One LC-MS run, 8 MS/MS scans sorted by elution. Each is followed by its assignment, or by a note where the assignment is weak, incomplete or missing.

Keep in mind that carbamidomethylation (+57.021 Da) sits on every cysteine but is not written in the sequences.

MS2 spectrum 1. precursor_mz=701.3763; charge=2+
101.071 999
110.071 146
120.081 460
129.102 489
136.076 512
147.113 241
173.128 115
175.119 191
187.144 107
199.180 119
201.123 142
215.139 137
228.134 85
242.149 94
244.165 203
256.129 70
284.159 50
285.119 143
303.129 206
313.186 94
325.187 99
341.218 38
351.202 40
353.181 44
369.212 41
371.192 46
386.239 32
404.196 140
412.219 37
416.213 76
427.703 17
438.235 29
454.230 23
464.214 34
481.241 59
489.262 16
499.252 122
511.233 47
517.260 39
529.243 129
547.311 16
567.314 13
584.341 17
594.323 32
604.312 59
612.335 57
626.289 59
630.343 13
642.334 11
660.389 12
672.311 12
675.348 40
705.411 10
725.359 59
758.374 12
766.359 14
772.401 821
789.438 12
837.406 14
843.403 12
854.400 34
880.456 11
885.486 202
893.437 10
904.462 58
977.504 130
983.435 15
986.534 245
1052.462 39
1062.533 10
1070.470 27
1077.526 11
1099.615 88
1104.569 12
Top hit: SSQLTLPASLCPK
Estimated probability: 99%
Fragment ions:
immonium Q	101.071
y1-H2O	129.102
y1	147.113
y2	244.165
PAS internal	256.129
b3-H2O	285.119
b3	303.129
LPAS internal	369.212
y3	404.196
b4	416.213
b5-H2O	499.252
b5	517.260
PASLC internal	529.243
y5	604.312
b6-H2O	612.335
b6	630.343
y6	675.348
y7	772.401
y8	885.486
y9	986.534
y10	1099.615

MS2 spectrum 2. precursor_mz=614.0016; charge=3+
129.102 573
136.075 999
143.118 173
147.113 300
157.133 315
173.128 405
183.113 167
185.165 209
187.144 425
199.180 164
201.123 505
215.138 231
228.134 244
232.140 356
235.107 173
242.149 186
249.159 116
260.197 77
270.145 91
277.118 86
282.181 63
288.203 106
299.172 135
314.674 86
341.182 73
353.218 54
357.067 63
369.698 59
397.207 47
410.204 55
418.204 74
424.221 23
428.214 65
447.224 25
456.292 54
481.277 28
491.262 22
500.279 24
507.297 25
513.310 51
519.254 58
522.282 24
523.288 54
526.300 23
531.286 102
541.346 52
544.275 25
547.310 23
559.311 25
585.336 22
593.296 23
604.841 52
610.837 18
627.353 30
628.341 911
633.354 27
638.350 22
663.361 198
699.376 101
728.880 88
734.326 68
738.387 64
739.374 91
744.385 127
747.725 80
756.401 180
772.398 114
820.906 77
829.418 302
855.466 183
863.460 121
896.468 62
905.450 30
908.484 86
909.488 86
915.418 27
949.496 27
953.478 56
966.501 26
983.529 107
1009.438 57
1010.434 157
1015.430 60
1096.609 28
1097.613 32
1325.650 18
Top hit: VTSASIGQLQVQPLAN(+0.98)GR
Estimated probability: 99%
Fragment ions:
a2	173.128
b2-H2O	183.113
b2	201.123
y2	232.140
b3-H2O	270.145
PLA internal	282.181
IGQ internal	299.172
y6++	314.674
b4-H2O	341.182
PLAN(+0.98) internal	397.207
y4	418.204
b5-H2O	428.214
y5	531.286
b6	559.311
y6	628.341
y7-NH3	739.374
b8	744.385
y7	756.401
y8	855.466
y9-NH3	966.501
y9	983.529
y10	1096.609
y10 iso1	1097.613

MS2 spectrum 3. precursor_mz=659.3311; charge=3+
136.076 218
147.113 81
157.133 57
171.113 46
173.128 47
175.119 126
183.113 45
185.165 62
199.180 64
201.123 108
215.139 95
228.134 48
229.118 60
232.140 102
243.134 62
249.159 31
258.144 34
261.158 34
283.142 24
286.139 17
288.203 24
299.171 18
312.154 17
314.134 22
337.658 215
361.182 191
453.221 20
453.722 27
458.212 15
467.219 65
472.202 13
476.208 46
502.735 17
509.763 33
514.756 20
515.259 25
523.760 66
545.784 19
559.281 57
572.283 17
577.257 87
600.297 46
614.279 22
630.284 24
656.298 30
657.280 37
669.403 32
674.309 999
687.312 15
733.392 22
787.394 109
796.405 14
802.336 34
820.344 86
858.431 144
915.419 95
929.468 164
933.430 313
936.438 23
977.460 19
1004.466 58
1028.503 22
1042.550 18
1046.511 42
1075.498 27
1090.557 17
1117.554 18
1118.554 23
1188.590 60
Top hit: ISM(+15.99)WIRPAAGWTVEEGR isolated at M+1
Estimated probability: 45%
Lower-ranked matches: something unlisted (confidence 55%)
Fragment ions:
a2	173.128
y1	175.119
b2-H2O	183.113
b2	201.123
y2	232.140
y5-H2O++	286.139
y3	361.182
y8-H2O++	458.212
y8++	467.219
y9++	502.735
y8-H2O	915.419
y8	933.430
y9	1004.466
b9	1042.550
y10	1075.498

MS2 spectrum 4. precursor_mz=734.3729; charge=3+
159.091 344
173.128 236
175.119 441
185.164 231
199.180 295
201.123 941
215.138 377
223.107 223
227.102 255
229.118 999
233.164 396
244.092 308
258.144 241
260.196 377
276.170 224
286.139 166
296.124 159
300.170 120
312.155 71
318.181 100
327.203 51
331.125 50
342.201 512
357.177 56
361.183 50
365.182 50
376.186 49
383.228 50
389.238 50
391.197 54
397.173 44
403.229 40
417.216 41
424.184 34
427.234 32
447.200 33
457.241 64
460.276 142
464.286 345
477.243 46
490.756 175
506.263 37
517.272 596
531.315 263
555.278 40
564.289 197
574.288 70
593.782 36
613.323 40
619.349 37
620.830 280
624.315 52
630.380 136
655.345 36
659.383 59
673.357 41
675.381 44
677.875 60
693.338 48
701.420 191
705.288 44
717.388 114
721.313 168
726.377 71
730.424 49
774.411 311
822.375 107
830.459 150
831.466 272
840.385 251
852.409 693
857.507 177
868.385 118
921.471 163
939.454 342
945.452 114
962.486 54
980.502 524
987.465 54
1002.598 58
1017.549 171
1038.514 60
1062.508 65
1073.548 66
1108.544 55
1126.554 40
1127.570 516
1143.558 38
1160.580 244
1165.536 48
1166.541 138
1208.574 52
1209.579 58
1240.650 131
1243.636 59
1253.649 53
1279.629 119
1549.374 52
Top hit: EHPIFSEVVSDQEAVAALEK isolated at M+3
Estimated probability: 99%
Fragment ions:
y2-H2O	258.144
y7-H2O++	342.201
y3	389.238
y4	460.276
b4	477.243
y5	531.315
b5	624.315
y6	630.380
b6-H2O	693.338
y7	701.420
b7-H2O	822.375
y8	830.459
y8 iso1	831.466
b7	840.385
b8	939.454
b9	1038.514
y10	1073.548
y11-NH3	1143.558
y11	1160.580

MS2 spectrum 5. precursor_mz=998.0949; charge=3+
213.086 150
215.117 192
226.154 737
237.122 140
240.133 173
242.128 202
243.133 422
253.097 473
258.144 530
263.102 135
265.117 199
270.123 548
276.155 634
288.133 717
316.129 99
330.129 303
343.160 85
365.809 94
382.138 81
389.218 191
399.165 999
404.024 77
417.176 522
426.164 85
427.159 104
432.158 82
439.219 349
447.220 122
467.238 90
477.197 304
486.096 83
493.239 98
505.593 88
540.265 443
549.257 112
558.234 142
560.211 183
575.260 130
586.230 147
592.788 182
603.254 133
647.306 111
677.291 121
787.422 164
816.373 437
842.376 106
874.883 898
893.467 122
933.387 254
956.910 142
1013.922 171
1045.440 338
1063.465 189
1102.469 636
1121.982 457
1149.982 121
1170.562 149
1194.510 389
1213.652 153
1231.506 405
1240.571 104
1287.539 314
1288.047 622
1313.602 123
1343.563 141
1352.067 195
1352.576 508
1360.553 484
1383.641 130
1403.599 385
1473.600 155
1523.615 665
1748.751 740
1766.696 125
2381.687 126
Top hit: WTEWFDVDYPKYEEGGGDFETYEK isolated at M+2
Estimated probability: 99%
Fragment ions:
PK internal	226.154
TY-CO internal	237.122
y2-H2O	258.144
FD internal	263.102
TY internal	265.117
b2-H2O	270.123
y2	276.155
b2	288.133
EW internal	316.129
DVD internal	330.129
YPK internal	389.218
b3-H2O	399.165
b3	417.176
y3	439.219
FDVD internal	477.197
y4	540.265
a4	575.260
b4	603.254
PKYEE internal	647.306
y6	816.373
y15++	874.883
y17++	1013.922
y9	1045.440
y18++	1063.465
y10	1102.469
y20++	1194.510
y11	1231.506
y21++	1287.539
y21++ iso1	1288.047
y22-NH3++	1343.563
y22++	1352.067
y22++ iso1	1352.576
y12	1360.553
y13	1523.615
y15	1748.751

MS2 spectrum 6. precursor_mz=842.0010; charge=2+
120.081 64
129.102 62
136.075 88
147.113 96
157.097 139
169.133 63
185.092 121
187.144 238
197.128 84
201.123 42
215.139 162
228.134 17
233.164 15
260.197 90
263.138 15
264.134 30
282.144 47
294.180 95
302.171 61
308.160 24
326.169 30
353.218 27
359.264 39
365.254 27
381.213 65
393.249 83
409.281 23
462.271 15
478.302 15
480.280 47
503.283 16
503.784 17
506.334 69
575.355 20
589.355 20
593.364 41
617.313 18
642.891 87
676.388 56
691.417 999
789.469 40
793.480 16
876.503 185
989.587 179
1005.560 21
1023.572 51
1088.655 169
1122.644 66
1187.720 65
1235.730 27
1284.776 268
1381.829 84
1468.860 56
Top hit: TLSPPVVLSLSTEVIK
Estimated probability: 99%
Fragment ions:
y1-H2O	129.102
y1	147.113
SP-CO internal	157.097
SP internal	185.092
a2	187.144
b2-H2O	197.128
LS internal	201.123
b2	215.139
y2	260.197
SPP-H2O internal	264.134
SPP internal	282.144
PPV internal	294.180
b3	302.171
y3	359.264
b4-H2O	381.213
PPVV internal	393.249
PVVL internal	409.281
PPVVL internal	506.334
y5	589.355
PPVVLS internal	593.364
y12++	642.891
y6	676.388
y13++	691.417
y7	789.469
y8	876.503
y9	989.587
y10	1088.655
y11	1187.720
y12	1284.776
y13	1381.829
y14	1468.860

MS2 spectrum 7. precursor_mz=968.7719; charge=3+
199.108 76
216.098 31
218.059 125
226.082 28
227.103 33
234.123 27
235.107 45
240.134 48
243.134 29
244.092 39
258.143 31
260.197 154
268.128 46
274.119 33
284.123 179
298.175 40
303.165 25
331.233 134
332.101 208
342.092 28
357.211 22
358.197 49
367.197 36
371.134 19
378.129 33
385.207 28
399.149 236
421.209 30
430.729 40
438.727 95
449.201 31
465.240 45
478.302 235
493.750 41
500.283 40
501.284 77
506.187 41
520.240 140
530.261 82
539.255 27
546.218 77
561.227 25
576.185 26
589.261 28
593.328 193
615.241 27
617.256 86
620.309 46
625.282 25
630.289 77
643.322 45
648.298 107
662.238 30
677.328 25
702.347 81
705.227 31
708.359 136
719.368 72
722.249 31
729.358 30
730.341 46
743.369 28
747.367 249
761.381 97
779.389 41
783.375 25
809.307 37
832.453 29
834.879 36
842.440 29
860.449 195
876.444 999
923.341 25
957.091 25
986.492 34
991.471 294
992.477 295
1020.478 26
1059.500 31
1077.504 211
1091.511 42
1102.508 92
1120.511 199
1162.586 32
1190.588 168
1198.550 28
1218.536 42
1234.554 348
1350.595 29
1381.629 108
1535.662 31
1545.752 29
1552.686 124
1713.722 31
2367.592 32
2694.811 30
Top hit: VPTSYAGALCGLCGNFNEDPADDFALK isolated at M+2
Estimated probability: 98%
Fragment ions:
PT internal	199.108
NE-CO internal	216.098
CG internal	218.059
NE-H2O internal	226.082
YA internal	235.107
NE internal	244.092
y2	260.197
LC internal	274.119
DPA internal	284.123
b3	298.175
y3	331.233
CGN internal	332.101
a4	357.211
b4-H2O	367.197
DDF internal	378.129
b4	385.207
DPAD internal	399.149
y8++	438.727
PTSY internal	449.201
y4	478.302
FNED internal	506.187
PTSYA internal	520.240
b5-H2O	530.261
PADDF internal	546.218
y5	593.328
PADDFA internal	617.256
y6	708.359
a8	719.368
b8-H2O	729.358
b8	747.367
y7-H2O	761.381
y7	779.389
a9	832.453
b9-H2O	842.440
b9	860.449
y8	876.444
y9	991.471
y9 iso1	992.477
b10	1020.478
b11-H2O	1059.500
b11	1077.504
y10-H2O	1102.508
y10	1120.511
a12	1162.586
b12	1190.588
y11	1234.554
y12	1381.629
y14-NH3	1535.662
y14	1552.686

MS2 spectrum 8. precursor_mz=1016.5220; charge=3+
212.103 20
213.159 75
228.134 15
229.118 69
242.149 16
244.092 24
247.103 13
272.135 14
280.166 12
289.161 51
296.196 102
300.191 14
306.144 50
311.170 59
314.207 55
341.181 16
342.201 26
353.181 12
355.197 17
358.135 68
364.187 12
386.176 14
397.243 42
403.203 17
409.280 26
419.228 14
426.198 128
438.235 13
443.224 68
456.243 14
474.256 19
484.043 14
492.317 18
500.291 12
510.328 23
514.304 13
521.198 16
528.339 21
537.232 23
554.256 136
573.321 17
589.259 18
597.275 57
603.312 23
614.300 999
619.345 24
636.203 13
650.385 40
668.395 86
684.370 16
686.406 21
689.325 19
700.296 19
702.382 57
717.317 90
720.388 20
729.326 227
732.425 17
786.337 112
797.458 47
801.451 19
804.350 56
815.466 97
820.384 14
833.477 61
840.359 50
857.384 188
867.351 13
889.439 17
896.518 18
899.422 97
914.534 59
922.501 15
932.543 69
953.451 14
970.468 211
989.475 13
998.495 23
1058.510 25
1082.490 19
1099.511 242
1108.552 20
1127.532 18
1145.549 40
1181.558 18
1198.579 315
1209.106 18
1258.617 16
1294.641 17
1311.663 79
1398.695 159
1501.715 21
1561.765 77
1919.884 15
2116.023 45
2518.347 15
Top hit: IVTLTSAFVPVN(+0.98)DQYSIVELQDPNNNR
Estimated probability: 45%
Lower-ranked matches: IVTLTSAFVPVNDQYSIVELQDPNNNR isolated at M+1 (confidence 30%); IVTLTSAFVPVNDQ(+0.98)YSIVELQDPNNNR (confidence 20%)
Fragment ions (first sequence):
PN internal	212.103
b2	213.159
VE internal	229.118
LQ internal	242.149
DQ internal	244.092
y2-NH3	272.135
y2	289.161
b3-H2O	296.196
SIV internal	300.191
SAF internal	306.144
b3	314.207
IVE internal	342.201
YSI internal	364.187
y3-NH3	386.176
y3	403.203
b4-H2O	409.280
b5-H2O	510.328
b5	528.339
y5-NH3	597.275
y5	614.300
b7-H2O	668.395
b7	686.406
y6	729.326
b8-H2O	815.466
b8	833.477
y7-NH3	840.359
y7	857.384
b9-H2O	914.534
b9	932.543
y8	970.468
y9-NH3	1082.490
y9	1099.511
y20++	1181.558
y10	1198.579
y11-NH3	1294.641
y11	1311.663
y12	1398.695
y13	1561.765
y16	1919.884

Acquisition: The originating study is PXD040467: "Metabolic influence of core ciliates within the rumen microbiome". The sample analysed here came from Bos taurus. Rumen fluid bead-beaten in SDS/DTT lysis buffer, brief SDS-PAGE clean-up, in-gel reduction, alkylation and trypsin digestion, C18 ZipTip; nano-LC-MS/MS on Q Exactive HF, label-free quantification (FragPipe/IonQuant). Conditions of this sample: material: rumen fluid; extract: SDS lysate, in-gel tryptic digest. Digest: trypsin. Acquisition instrument: Q Exactive HF.